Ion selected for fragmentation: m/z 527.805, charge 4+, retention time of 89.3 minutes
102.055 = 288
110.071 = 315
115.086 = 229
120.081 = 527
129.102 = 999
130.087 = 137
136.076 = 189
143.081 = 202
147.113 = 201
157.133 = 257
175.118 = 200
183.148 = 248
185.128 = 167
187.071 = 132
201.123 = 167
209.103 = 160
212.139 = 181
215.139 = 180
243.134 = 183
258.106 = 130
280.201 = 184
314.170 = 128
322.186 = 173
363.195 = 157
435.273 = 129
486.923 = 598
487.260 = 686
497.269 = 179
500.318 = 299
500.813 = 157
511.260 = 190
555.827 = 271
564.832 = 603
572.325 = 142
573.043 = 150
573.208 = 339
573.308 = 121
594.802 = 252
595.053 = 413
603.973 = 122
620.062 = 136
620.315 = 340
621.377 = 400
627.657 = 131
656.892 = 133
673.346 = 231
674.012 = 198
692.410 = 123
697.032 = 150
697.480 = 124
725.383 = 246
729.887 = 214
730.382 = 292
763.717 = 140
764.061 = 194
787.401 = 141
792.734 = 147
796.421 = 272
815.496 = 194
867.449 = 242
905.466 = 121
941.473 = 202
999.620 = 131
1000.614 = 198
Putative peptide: AAKPEIDAAIEALNALKLEK
P(correct): 90%
Monoisotopic mass: 2107.1889 Da
Share of listed intensity explained: 37%
Backbone bonds with an ion: 9 of 19
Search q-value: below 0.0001
Residues whose order the peaks leave open: K3-E5, I6-D7, A12-L13, N14-E19
Matched peaks: 147.113 y1, 815.496 y7, 999.620 y9, 500.318 y9++, 564.832 y10++, 621.377 y11++, 656.892 y12++, 692.410 y13++, 143.081 b2, 497.269 b5, 725.383 b7, 363.195 b7++, 796.421 b8, 867.449 b9, 129.102 y1-H2O, 130.087 y1-NH3, 555.827 y10-H2O++, 115.086 a2, 258.106 int DAA, 314.170 int AIE, 102.055 Imm-E

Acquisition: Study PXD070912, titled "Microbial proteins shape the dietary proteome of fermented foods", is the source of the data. Protease: trypsin. Fragmentation by HCD; spectra measured on Orbitrap Exploris 480.